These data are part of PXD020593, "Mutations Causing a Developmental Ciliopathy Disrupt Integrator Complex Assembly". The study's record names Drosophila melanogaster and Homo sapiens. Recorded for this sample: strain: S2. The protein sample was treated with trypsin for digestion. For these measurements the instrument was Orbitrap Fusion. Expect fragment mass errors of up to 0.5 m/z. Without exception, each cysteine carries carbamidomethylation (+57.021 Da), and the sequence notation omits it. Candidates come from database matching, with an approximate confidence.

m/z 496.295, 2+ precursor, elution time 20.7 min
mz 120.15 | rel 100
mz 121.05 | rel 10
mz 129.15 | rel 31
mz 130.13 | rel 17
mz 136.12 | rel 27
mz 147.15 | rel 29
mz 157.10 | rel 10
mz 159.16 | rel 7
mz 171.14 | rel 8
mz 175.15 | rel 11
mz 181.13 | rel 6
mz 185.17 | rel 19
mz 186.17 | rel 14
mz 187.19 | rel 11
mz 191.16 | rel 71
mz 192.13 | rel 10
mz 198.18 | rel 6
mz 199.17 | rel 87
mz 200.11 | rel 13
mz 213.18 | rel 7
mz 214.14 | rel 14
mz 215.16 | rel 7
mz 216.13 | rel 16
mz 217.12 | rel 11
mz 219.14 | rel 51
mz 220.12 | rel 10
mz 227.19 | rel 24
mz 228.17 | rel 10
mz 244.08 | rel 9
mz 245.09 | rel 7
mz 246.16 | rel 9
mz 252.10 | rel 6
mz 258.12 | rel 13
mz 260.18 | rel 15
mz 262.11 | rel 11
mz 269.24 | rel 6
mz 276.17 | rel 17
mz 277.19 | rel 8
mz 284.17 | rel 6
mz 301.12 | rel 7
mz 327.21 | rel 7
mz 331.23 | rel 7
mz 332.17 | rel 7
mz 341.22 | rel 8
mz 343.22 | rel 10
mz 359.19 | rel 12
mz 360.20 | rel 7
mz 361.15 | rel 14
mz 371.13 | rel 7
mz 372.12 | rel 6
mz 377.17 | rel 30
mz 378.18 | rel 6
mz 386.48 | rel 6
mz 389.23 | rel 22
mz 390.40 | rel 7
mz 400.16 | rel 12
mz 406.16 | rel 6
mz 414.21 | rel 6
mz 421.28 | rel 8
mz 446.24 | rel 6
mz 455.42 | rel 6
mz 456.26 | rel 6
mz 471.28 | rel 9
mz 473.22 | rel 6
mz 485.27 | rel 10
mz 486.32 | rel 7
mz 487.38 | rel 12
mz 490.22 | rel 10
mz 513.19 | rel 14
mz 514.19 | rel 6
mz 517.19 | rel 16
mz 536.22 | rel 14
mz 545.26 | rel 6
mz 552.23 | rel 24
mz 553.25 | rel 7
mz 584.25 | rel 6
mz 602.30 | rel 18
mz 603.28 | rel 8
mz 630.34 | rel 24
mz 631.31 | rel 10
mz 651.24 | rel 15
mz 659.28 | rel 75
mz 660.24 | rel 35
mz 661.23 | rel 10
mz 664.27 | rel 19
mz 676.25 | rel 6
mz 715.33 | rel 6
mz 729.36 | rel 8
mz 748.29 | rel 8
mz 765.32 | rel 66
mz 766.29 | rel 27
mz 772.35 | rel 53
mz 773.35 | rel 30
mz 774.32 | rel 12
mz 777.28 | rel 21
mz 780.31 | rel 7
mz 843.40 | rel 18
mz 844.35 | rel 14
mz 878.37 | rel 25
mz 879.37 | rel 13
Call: LLNVYIEK
Estimated confidence: 0.99
Modified residues: none; Matched intensity: 29%; From protein: CLIP-associating protein (chb, Q9NBD7); Taxon: Drosophila melanogaster
Peak labels: y_1 (147.15) | y_2 (276.17) | y_3 (389.23) | y_4 (552.23) | y_5 (651.24) | y_6 (765.32) | y_7 (878.37) | b_2 (227.19) | b_3 (341.22) | y_1-H2O (129.15) | y_2-H2O (258.12) | y_3-H2O (371.13) | y_6-NH3 (748.29) | a_2 (199.17) | parent-H2O++ (487.38) | immonium Y (136.12) | y_3 isotope (390.40) | y_4 isotope (553.25) | y_6 isotope (766.29) | y_7 isotope (879.37)